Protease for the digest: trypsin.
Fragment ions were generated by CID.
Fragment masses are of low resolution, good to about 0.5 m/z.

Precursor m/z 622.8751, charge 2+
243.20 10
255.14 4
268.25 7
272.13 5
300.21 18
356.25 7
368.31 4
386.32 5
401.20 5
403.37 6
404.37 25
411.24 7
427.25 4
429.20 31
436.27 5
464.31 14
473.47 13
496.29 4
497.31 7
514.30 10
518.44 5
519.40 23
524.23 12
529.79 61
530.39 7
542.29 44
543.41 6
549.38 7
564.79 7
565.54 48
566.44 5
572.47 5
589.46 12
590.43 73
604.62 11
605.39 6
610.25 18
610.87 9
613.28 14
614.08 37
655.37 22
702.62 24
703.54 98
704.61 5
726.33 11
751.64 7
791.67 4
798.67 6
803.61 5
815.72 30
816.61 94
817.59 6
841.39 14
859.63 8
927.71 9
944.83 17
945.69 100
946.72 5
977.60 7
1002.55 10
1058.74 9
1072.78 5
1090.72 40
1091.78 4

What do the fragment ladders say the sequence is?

Precursor m/z = 622.8751, charge = 2+, neutral mass = 1243.736 Da.

y ions, from the C-terminus, starting at water plus a proton (19.018):
y ion 268.25: +249.23 = a gap of unknown composition
y ion 404.37: +136.12 = a gap of unknown composition
y ion 519.40: +115.03 = D
y ion 590.43: +71.03 = A
y ion 703.54: +113.11 = L/I
y ion 816.61: +113.07 = L/I
y ion 945.69: +129.08 = E
y ion 1058.74: +113.05 = L/I
MH+ minus the last y ion: 186.00 = a gap that fits W, or A + D, or E + G, or S + V (order open)

With a proton (1.007) as the starting point, the b ladder from the N-terminus reads:
b ion 300.21: +299.20 = a gap that fits L/I + W (order open)
b ion 429.20: +128.99 = E
b ion 542.29: +113.09 = L/I
b ion 655.37: +113.08 = L/I
b ion 726.33: +70.96 = A
b ion 841.39: +115.06 = D
b ion 977.60: +136.21 = a gap of unknown composition
b ion 1090.72: +113.12 = L/I
From the last b ion up to MH+ less water: 136.01 = a gap of unknown composition

These steps get as far as [gap 186.00]LELLAD[gap 136.21]L[gap 136.01], leaving the gaps open. L = Leu or Ile.

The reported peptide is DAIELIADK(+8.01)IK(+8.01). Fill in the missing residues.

186.00 = DA (calculated 186.064)
136.21 = K(+8.01) (calculated 136.109)
136.01 = K(+8.01) (calculated 136.109)
Total: 1243.736 Da calculated, 1243.736 Da from the precursor.

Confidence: almost certain
Annotation:
* 268.25 = y2
* 404.37 = y3
* 519.40 = y4
* 590.43 = y5
* 703.54 = y6
* 816.61 = y7
* 945.69 = y8
* 473.47 = y8^2
* 1058.74 = y9
* 529.79 = y9^2
* 565.54 = y10^2
* 300.21 = b3
* 429.20 = b4
* 542.29 = b5
* 655.37 = b6
* 726.33 = b7
* 841.39 = b8
* 977.60 = b9
* 1090.72 = b10
* 386.32 = y3-H2O
* 572.47 = y5-H2O
* 798.67 = y7-H2O
* 927.71 = y8-H2O
* 464.31 = y8-H2O^2
* 411.24 = b4-H2O
* 524.23 = b5-H2O
* 1072.78 = b10-H2O
* 272.13 = a3
* 401.20 = a4
* 514.30 = a5
* 614.08 = p-H2O^2
* 543.41 = b5 isotope
* 704.61 = y6 isotope
* 817.59 = y7 isotope
* 946.72 = y8 isotope
* 1091.78 = b10 isotope